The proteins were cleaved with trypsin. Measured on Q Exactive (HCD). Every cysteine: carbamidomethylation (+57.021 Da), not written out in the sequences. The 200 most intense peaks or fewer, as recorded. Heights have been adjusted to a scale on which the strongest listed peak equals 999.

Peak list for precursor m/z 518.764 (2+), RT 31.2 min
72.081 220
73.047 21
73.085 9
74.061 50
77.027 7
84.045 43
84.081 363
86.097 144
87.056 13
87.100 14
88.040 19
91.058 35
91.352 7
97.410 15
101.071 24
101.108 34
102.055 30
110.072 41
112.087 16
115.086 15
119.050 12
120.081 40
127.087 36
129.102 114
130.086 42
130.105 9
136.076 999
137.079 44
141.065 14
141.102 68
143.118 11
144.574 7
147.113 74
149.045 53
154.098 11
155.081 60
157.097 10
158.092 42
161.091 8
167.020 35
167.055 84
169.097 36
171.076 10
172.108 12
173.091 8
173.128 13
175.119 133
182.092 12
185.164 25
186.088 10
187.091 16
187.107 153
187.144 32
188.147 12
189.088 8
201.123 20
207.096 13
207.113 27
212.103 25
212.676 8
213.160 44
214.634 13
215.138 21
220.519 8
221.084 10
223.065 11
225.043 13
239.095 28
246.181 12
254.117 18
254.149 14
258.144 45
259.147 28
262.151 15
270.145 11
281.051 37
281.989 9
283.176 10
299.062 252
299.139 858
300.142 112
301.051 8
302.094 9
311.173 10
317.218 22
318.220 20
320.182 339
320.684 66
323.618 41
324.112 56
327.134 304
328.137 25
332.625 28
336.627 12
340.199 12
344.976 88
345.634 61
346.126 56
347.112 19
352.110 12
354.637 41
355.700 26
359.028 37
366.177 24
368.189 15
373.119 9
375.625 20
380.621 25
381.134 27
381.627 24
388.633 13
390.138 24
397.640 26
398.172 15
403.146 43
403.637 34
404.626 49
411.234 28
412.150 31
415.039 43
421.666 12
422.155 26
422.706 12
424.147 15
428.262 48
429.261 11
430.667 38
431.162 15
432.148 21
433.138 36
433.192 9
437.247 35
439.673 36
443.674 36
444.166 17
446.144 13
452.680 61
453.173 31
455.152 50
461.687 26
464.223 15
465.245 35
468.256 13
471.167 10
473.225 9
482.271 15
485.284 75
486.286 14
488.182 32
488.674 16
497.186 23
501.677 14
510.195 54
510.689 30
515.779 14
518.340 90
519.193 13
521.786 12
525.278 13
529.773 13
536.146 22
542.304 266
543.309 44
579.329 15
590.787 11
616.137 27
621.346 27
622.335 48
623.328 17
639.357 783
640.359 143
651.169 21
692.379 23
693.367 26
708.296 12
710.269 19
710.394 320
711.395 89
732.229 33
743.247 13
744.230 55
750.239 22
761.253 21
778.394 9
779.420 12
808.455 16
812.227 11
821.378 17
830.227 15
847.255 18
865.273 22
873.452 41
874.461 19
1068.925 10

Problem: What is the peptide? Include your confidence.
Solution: {"YYAPGGPGVR": "secure"}

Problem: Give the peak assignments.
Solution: V immonium at 72.08 | V immonium isotope at 73.09 | R-NH3 immonium at 112.09 | PG-CO internal at 127.09 | GV-CO internal at 129.10 | GV-CO internal isotope at 130.11 | Y immonium at 136.08 | Y immonium isotope at 137.08 | AP-CO internal at 141.10 | PG internal at 155.08 | GV internal at 157.10 | y1-NH3 at 158.09 | AP internal at 169.10 | y1 at 175.12 | PGG internal at 212.10 | PGV internal at 254.15 | a2 at 299.14 | a2 isotope at 300.14 | GPGV internal at 311.17 | y7++ at 320.18 | y7++ isotope at 320.68 | b2 at 327.13 | b2 isotope at 328.14 | y8++ at 355.70 | PGGPG internal at 366.18 | b3 at 398.17 | y4-NH3 at 411.23 | y4 at 428.26 | y4 isotope at 429.26 | PGGPGV internal at 465.25 | y5-NH3 at 468.26 | y5 at 485.28 | y5 isotope at 486.29 | y6-NH3 at 525.28 | y6 at 542.30 | y6 isotope at 543.31 | y7-NH3 at 622.34 | y7 at 639.36 | y7 isotope at 640.36 | y8-NH3 at 693.37 | y8 at 710.39 | y8 isotope at 711.40 | y9 at 873.45 | y9 isotope at 874.46

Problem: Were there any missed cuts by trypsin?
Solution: No.

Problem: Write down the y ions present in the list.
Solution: y1, y4, y5, y6, y7, y8 and y9.

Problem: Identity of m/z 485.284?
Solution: The ion y5 gives the peak at m/z 485.284; it corresponds to the last 5 residues (GPGVR), charge 1+.

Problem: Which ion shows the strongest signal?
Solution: m/z: 136.076 | Ion: Y immonium | Description: the immonium ion of tyrosine